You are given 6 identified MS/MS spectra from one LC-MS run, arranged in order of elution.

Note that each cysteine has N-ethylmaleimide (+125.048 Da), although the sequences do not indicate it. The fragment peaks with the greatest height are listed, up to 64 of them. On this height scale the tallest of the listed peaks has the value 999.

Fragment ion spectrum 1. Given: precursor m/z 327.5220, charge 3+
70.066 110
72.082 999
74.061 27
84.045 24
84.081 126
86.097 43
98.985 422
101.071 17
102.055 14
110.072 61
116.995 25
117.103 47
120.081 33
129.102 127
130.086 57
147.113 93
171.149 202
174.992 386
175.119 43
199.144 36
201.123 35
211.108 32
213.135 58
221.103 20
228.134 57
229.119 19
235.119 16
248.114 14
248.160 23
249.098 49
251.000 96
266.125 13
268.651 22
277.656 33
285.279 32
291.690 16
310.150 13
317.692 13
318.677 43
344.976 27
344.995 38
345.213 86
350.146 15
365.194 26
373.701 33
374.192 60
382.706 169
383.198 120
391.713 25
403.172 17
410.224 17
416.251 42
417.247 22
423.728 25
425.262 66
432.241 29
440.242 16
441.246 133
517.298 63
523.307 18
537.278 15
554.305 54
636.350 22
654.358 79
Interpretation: VVQHTAPTK
Est. probability: 99%
PTMs: none
Mass error: -0.9 ppm
Neutral mass: 979.544 Da
Residues the ladder does not order: none
Peak labels:
147.113: y1 +K
74.061: y1^2
248.160: y2 +T
345.213: y3 +P
416.251: y4 +A
517.298: y5 +T
654.358: y6 +H
391.713: y7^2 +Q
441.246: y8^2 +V
199.144: b2 +VV
636.350: b6
318.677: b6^2
129.102: y1-18
130.086: y1-17
382.706: y7-18^2
383.198: y7-17^2
432.241: y8-18^2
171.149: a2
228.134: internal-VQ
266.125: internal-QH
310.150: internal-HTA
365.194: internal-VQH
70.066: imm. P
72.082: imm. V
84.045: imm. Q-17
84.081: imm. K-17
101.071: imm. Q
110.072: imm. H

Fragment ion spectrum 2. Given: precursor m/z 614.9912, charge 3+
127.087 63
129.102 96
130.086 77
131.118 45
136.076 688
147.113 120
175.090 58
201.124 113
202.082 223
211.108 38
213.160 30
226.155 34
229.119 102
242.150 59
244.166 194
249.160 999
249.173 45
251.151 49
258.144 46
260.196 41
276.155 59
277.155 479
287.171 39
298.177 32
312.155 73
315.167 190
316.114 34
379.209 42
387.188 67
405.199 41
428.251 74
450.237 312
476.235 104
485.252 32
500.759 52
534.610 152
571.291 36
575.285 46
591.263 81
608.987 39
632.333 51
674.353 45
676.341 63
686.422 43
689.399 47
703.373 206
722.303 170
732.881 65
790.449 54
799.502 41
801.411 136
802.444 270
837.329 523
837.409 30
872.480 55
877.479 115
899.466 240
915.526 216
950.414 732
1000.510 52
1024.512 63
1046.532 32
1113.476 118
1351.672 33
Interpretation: LQHLFSAGEDKDEILK
Est. probability: 90%
PTMs: none
Mass error: -0.3 ppm
Neutral mass: 1841.952 Da
Residues the ladder does not order: L1-Q2, F5-A7, G8-I14
Peak labels:
147.113: y1 +K
260.196: y2 +L
1046.532: y9
1351.672: y12 +FSA
676.341: y12^2
732.881: y13^2 +L
801.411: y14^2 +H
534.610: y14^3
242.150: b2 +LQ
379.209: b3 +H
129.102: y1-18
130.086: y1-17
608.987: parent-18^3
Probable co-eluting peptide: LYIDMDAEEK (2+), giving y2 276.155, b2 277.155, y3 405.199, y4 476.235, y5 591.263, y6 722.303, y7 837.329, y8 950.414, y9 1113.476

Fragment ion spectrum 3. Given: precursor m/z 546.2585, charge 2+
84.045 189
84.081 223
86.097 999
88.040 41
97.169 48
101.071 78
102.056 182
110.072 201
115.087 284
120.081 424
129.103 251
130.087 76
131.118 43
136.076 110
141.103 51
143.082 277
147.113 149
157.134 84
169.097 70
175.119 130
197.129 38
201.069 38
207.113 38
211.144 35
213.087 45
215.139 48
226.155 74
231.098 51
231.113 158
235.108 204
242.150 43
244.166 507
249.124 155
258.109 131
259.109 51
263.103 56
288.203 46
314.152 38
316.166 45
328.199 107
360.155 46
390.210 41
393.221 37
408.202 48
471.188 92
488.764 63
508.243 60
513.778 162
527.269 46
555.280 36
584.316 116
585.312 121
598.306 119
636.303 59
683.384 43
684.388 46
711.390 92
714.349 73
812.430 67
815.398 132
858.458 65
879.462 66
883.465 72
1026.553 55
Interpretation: EFTECIPK
Est. probability: 99%
PTMs: only the fixed ones
Mass error: +1.8 ppm
Neutral mass: 1090.502 Da
Residues the ladder does not order: E1-F2, C5-I6
Peak labels:
147.113: y1 +K
244.166: y2 +P
585.312: y4 +CI
714.349: y5 +E
815.398: y6 +T
408.202: y6^2
129.103: y1-18
130.087: y1-17
226.155: y2-18
259.109: b2-18
360.155: b3-18
102.056: a1
249.124: a2
471.188: internal-ECI
84.045: imm. E-18
84.081: imm. K-17
86.097: imm. L/I
120.081: imm. F

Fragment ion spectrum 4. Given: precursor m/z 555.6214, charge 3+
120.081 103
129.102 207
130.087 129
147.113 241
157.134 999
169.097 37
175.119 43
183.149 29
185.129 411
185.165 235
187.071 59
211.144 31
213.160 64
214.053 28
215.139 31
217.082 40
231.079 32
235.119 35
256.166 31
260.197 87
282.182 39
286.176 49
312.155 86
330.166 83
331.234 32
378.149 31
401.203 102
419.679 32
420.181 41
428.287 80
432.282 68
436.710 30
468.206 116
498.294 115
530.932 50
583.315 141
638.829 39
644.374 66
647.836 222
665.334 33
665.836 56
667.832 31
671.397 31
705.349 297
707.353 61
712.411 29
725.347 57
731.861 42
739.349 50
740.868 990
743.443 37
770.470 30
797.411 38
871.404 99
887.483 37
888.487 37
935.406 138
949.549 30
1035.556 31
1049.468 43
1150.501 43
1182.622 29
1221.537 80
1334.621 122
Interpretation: ALADESEFVRDTALK
Est. probability: 99%
PTMs: none
Mass error: +0.4 ppm
Neutral mass: 1663.842 Da
Residues the ladder does not order: S6-E7, F8-D11
Peak labels:
147.113: y1 +K
260.197: y2 +L
331.234: y3 +A
432.282: y4 +T
949.549: y8
583.315: y10^2 +SE
647.836: y11^2 +E
705.349: y12^2 +D
740.868: y13^2 +A
797.411: y14^2 +L
185.129: b2 +AL
256.166: b3 +A
1334.621: b12
129.102: y1-18
130.087: y1-17
638.829: y11-18^2
731.861: y13-18^2
157.134: a2
187.071: internal-AD
217.082: internal-ES
286.176: internal-TAL
401.203: internal-DTAL
120.081: imm. F

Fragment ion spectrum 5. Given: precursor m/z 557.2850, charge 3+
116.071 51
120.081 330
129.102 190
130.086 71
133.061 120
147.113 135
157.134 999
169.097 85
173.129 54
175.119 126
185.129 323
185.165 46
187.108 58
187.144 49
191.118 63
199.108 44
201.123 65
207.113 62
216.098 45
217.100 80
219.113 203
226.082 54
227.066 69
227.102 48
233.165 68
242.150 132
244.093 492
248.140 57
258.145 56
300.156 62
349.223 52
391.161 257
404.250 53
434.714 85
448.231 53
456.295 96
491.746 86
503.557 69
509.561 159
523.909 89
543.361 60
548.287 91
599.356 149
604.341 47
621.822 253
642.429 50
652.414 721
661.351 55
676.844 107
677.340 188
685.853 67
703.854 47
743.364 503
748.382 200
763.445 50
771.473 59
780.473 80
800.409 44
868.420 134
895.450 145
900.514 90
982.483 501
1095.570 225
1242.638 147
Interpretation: ALDQFLSFSEQKEK
Est. probability: 99%
PTMs: none
Mass error: -1.6 ppm
Neutral mass: 1668.833 Da
Residues the ladder does not order: A1-L2, E10-Q11, K12-E13
Peak labels:
147.113: y1 +K
404.250: y3 +KE
661.351: y5 +EQ
748.382: y6 +S
895.450: y7 +F
448.231: y7^2
982.483: y8 +S
491.746: y8^2
1095.570: y9 +L
548.287: y9^2
1242.638: y10 +F
621.822: y10^2
685.853: y11^2 +Q
743.364: y12^2 +D
185.129: b2 +AL
300.156: b3 +D
129.102: y1-18
130.086: y1-17
258.145: y2-18
676.844: y11-18^2
677.340: y11-17^2
157.134: a2
173.129: internal-LS-28
201.123: internal-LS
216.098: internal-DQ-28
244.093: internal-DQ
391.161: internal-DQF
120.081: imm. F

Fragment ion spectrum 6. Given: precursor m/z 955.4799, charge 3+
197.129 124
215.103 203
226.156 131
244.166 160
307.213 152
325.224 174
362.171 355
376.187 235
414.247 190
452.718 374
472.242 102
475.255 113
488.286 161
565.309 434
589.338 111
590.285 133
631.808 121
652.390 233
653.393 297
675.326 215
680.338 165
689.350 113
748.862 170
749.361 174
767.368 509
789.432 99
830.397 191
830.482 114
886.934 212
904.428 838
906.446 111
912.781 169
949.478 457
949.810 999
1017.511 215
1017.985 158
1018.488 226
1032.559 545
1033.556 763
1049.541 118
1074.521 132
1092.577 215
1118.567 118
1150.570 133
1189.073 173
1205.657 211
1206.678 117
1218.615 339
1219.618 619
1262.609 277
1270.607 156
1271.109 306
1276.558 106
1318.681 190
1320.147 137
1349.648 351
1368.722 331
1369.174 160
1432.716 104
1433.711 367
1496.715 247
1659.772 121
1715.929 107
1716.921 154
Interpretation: KPVYTQLFDLYFSGSTIHSDGVYAR
Est. probability: 98%
PTMs: none
Mass error: -0.1 ppm
Neutral mass: 2863.418 Da
Residues the ladder does not order: F8-D9, G14-S15, G21-R25
Peak labels:
565.309: y5
680.338: y6 +D
767.368: y7 +S
904.428: y8 +H
452.718: y8^2
1017.511: y9 +I
1118.567: y10 +T
1262.609: y12 +GS
631.808: y12^2
1349.648: y13 +S
675.326: y13^2
1496.715: y14 +F
748.862: y14^2
1659.772: y15 +Y
830.397: y15^2
886.934: y16^2 +L
1017.985: y18^2 +FD
1074.521: y19^2 +L
1189.073: y21^2 +TQ
1270.607: y22^2 +Y
1320.147: y23^2 +V
912.781: y24^3 +P
226.156: b2 +KP
325.224: b3 +V
488.286: b4 +Y
589.338: b5 +T
830.482: b7 +QL
1092.577: b9 +FD
1205.657: b10 +L
1368.722: b11 +Y
1049.541: b18^2
1150.570: b20^2 +SD
749.361: y7-18
307.213: b3-18
1219.618: b22-18^2
949.478: parent-18^3
949.810: parent-17^3
197.129: internal-PV
376.187: internal-LFD
1018.488: y18^2 M+1
1271.109: y22^2 M+1
Probable co-eluting peptide: DVFIDVGEPFGTDVIQR (2+), giving b2 215.103, b3 362.171, b4 475.255, b5 590.285, b6 689.350, y11 1218.615, y13 1432.716

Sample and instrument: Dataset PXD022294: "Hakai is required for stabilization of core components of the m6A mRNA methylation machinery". The sample was sourced from Drosophila melanogaster. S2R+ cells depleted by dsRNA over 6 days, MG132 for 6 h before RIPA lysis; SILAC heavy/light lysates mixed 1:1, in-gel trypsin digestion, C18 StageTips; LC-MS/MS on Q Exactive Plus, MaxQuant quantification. Conditions of this sample: strain: S2R+; material: cells; genotype: control knockdown (lacZ dsRNA). Digestion protease: trypsin. Acquisition details: instrument Q Exactive Plus, fragmentation HCD.